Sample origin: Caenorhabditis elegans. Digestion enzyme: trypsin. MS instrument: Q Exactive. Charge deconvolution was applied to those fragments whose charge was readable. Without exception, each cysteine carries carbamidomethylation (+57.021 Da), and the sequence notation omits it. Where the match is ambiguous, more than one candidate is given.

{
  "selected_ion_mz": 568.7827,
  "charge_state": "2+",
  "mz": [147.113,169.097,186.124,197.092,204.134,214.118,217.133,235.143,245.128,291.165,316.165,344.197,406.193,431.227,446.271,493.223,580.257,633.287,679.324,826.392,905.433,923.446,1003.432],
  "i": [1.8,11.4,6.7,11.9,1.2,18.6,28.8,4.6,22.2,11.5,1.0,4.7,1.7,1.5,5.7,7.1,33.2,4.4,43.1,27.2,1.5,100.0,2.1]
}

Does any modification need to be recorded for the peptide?
Negative.

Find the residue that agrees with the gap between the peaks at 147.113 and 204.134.
Taking the difference yields 57.021, in agreement with glycine (G), residue mass 57.021.

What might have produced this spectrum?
{"VNPFVSSDSGK": "99%"}

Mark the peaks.
923.446 y9; 679.324 y7; 580.257 y6; 217.133 PF-CO internal; 826.392 y8; 245.128 PF internal; 214.118 b2; 197.092 b2-NH3; 291.165 y3; 493.223 y5; 186.124 a2; 344.197 PFV internal; 633.287 PFVSSD internal; 147.113 y1; 406.193 y4; 905.433 y9-H2O; 431.227 PFVS internal; 204.134 y2